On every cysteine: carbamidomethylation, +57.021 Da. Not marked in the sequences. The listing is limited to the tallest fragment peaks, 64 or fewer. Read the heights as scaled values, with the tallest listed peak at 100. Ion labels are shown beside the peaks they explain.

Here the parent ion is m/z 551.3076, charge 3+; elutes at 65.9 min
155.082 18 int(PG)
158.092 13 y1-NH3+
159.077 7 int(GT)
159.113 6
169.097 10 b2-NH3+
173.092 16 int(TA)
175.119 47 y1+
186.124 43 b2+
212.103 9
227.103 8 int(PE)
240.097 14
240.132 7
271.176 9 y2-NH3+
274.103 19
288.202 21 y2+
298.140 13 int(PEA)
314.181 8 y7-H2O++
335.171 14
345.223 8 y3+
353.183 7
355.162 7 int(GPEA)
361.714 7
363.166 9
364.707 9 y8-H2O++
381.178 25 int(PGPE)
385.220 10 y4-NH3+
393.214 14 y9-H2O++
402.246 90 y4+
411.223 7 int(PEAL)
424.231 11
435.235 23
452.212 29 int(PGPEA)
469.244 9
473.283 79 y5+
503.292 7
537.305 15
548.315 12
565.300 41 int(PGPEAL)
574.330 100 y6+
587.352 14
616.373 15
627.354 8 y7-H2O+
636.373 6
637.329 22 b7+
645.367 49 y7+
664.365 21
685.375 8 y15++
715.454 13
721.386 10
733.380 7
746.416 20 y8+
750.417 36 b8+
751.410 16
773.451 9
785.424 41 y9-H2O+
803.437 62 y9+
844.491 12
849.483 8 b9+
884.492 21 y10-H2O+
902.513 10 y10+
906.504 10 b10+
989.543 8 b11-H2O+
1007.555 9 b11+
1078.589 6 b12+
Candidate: GKPGPEALVGTATAGGLR
Probability: 0.99
Next best: -
Formula: C71H122N22O23
Share of listed intensity explained: 77%
Bonds covered: 13 of 17
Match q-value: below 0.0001
Source protein: Phospholipid-binding protein (ybhB, Q1LRC1)
Residues the ladder does not order: G1-K2, G4-A7

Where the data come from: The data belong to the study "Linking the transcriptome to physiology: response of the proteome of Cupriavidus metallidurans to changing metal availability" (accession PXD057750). Sample organism: Cupriavidus metallidurans CH34. Peptides were produced with trypsin as the protease. Setup: Orbitrap Exploris 480, HCD.